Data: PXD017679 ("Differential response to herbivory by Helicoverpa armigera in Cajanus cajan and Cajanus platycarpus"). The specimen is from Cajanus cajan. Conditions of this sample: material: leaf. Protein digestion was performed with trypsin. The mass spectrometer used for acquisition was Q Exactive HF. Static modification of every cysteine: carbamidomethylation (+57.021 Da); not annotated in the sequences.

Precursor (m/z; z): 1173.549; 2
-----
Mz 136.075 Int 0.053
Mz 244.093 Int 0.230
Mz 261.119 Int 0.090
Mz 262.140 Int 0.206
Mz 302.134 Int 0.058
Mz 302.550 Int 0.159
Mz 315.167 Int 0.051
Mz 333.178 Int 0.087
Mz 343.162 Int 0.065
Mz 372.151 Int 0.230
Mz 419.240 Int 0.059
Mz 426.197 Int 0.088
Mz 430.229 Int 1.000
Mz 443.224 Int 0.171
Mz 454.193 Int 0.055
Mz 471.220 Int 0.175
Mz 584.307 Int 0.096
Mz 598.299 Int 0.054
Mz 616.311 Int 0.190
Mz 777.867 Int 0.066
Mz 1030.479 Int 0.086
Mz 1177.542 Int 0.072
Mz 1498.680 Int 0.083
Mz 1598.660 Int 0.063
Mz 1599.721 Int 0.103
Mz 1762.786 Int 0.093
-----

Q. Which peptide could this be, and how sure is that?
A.
* AGDQVLYTSSFFGDELWPADK (prob. 0.99)

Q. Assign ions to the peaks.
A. [(430.229, "y4"), (372.151, "b4"), (244.093, "b3"), (262.140, "y2"), (616.311, "y5"), (471.220, "b5"), (443.224, "a5"), (1599.721, "y14"), (584.307, "b6"), (1762.786, "y15"), (333.178, "y3"), (1030.479, "y9"), (1498.680, "y13"), (1177.542, "y10"), (343.162, "int. DQV"), (454.193, "b5-NH3"), (598.299, "y5-H2O"), (136.075, "immonium Y"), (315.167, "y3-H2O")]